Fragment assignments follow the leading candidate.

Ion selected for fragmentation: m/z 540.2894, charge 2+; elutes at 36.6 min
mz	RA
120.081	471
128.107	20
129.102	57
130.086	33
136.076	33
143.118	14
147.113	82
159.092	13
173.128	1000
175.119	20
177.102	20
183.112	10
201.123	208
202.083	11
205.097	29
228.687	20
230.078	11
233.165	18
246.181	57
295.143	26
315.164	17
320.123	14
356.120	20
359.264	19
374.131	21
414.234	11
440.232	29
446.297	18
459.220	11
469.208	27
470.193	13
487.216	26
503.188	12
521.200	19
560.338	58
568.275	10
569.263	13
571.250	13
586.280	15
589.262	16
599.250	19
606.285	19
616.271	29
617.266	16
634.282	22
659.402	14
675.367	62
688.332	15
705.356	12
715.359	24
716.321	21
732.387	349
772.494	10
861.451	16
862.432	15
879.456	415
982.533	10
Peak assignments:
* 147.113 = y1 +K
* 246.181 = y2 +V
* 359.264 = y3 +L
* 446.297 = y4 +S
* 560.338 = y5 +N
* 675.367 = y6 +D
* 732.387 = y7 +G
* 879.456 = y8 +F
* 440.232 = y8 2+
* 201.123 = b2 +SL
* 634.282 = b6
* 129.102 = y1-H2O
* 130.086 = y1-NH3
* 715.359 = y7-NH3
* 861.451 = y8-H2O
* 862.432 = y8-NH3
* 183.112 = b2-H2O
* 616.271 = b6-H2O
* 173.128 = a2
* 606.285 = a6
* 177.102 = internal-FG-CO
* 202.083 = internal-NS
* 205.097 = internal-FG
* 230.078 = internal-DN
* 315.164 = internal-NSL
* 320.123 = internal-FGD
* 374.131 = internal-GDNS
* 414.234 = internal-NSLV
* 120.081 = F immonium
Assignment: SLFGDNSLVK (99%)
Modified residues: none | Chemical formula: C48H78N12O16 | Monoisotopic mass: 1078.5659 Da | Precursor error: -1.5 ppm | Cleavages seen: 8 of 9 | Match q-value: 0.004 | Precursor neutral mass: 1078.564 Da | Order taken from the database: S1-L2

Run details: Protease: trypsin. MS instrument: Q Exactive HF | fragmentation: HCD.